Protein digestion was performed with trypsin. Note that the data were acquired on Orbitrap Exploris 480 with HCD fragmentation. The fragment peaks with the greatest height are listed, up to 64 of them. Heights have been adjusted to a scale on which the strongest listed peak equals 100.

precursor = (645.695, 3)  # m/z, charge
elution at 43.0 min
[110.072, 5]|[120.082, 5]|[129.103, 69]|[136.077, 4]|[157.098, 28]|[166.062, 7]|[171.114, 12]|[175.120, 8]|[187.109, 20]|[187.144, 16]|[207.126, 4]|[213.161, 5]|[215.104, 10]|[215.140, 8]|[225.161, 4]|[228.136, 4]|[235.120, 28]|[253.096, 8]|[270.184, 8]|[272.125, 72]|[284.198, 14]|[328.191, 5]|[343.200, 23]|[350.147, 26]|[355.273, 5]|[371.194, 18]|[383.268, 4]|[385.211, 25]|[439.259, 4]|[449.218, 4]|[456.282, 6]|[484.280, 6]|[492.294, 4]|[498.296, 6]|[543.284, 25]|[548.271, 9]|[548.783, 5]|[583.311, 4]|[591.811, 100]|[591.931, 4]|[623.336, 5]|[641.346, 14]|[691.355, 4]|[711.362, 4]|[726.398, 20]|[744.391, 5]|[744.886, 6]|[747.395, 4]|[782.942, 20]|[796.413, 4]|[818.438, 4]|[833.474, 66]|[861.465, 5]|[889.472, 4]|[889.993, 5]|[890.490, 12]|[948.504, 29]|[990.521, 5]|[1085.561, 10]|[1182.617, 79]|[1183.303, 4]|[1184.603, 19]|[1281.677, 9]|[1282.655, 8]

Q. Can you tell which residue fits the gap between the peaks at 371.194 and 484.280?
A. The gap equals 113.086 and corresponds to leucine or isoleucine (L/I), which has a residue mass of 113.084.

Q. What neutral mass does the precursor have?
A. It comes to 1934.063 Da, via (m/z − 1.00728) × 3.

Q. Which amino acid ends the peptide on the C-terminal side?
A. R (arginine).

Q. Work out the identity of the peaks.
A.
ion	m/z
imm(H)	110.072
imm(F)	120.082
a2	129.103
b2	157.098
int LG	171.114
y1	175.120
int VD-CO	187.109
int PH-CO	207.126
int VL	213.161
int VD	215.104
int PH	235.120
int HD	253.096
int VLG	270.184
b3	272.125
int LGI	284.198
int DVL	328.191
a4	343.200
int PHD	350.147
b4	371.194
int VLGI	383.268
int DVLG	385.211
int VPHD	449.218
a5	456.282
b5	484.280
y4	492.294
y9^2	543.284
y10^2	591.811
y5	623.336
y11^2	641.346
y13^2	726.398
y14^2	782.942
y7	833.474
y16^2	889.993
y8	948.504
y9	1085.561
y10	1182.617
y11	1281.677

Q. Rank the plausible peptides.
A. GVDVLGIVPHDPIMFAVR
Confidence in the match: firm, 99%
Close rivals: none close

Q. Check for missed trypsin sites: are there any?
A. Zero missed sites.

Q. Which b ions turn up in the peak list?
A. b2, b3, b4 and b5.

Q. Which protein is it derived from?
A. AAA domain-containing protein (C3Y92_09495, A0A4P6HJQ3, Solidesulfovibrio carbinolicus), residues 194 to 211.

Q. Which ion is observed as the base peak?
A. The signal at m/z 591.811 corresponds to y10^2, namely the last 10 residues (PHDPIMFAVR), charge 2+.